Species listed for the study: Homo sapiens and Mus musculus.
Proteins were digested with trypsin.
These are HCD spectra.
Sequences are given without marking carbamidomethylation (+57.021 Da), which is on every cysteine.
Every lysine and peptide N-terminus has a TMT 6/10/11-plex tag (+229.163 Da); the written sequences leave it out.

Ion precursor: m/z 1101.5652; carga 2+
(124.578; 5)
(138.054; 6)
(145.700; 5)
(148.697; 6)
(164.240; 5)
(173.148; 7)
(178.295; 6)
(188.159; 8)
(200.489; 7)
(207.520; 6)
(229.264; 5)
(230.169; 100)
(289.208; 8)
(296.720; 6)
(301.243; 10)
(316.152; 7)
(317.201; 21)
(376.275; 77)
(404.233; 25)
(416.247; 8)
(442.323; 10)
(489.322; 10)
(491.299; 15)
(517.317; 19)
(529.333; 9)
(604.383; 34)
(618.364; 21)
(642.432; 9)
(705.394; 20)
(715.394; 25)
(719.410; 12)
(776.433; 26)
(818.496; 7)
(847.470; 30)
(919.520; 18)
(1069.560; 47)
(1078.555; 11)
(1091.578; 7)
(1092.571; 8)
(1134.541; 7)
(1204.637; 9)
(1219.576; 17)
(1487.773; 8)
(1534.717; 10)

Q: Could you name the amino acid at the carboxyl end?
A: Residue: lysine (K).

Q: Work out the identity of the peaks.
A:
- 376.275: y1
- 491.299: y2
- 604.383: y3
- 719.410: y4
- 919.520: y6
- 317.201: b1
- 404.233: b2
- 517.317: b3
- 618.364: b4
- 705.394: b5
- 776.433: b6
- 847.470: b7
- 289.208: a1
- 489.322: a3
- 1069.560: prec-CH4SO²⁺
- 316.152: internal DSL
- 230.169: intact tag

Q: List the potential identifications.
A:
1. SSITSAASSM[Oxidation]DSLDIDK: firm

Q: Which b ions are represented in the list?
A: b1, b2, b3, b4, b5, b6 and b7.